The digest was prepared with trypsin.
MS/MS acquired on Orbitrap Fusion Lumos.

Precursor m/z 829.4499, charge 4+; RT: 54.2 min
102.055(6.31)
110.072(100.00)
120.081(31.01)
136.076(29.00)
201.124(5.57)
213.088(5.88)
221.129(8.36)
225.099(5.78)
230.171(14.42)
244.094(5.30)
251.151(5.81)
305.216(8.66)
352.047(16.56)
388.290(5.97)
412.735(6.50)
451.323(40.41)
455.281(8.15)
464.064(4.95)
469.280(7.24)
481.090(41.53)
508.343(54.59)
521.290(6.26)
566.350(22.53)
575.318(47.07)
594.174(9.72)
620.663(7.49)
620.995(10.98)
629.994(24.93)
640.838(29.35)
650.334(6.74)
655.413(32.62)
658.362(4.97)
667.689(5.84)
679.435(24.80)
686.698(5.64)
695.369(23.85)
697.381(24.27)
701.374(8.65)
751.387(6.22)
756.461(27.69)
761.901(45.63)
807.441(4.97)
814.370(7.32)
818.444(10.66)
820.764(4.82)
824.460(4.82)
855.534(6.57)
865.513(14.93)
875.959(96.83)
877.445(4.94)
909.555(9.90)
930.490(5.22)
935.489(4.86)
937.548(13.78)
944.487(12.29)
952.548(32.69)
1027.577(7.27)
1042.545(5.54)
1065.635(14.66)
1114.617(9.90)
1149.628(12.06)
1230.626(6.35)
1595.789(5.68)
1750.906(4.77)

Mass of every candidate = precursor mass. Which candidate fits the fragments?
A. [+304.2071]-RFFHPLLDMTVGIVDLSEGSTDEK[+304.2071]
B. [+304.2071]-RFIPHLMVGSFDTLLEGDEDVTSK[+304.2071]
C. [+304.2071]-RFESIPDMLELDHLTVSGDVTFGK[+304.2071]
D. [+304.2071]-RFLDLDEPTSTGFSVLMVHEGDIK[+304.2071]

Candidate C, [+304.2071]-RFESIPDMLELDHLTVSGDVTFGK[+304.2071]. b and y ions with a match: 1 for A, 1 for B, 24 for C and 2 for D.

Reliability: 99%
Marked peaks:
Imm-E	102.055
Imm-H	110.072
Imm-F	120.081
int SI	201.124
int PD	213.088
int HL	251.151
whole tag	305.216
b(4)++	412.735
y(1)+	451.323
b(5)++	469.280
y(2)+	508.343
b(7)++	575.318
b(13)+++	629.994
b(8)++	640.838
y(3)+	655.413
b(14)+++	667.689
b(9)++	697.381
b(15)+++	701.374
y(4)+	756.461
b(10)++	761.901
b(4)-NH3+	807.441
b(11)++	818.444
b(4)+	824.460
y(5)+	855.534
b(12)++	875.959
a(5)+	909.555
b(13)-H2O++	935.489
b(5)+	937.548
b(13)++	944.487
y(6)-H2O+	952.548
y(7)+	1027.577
b(15)-H2O++	1042.545
y(8)+	1114.617
b(7)+	1149.628
b(19)++	1230.626
b(12)+	1750.906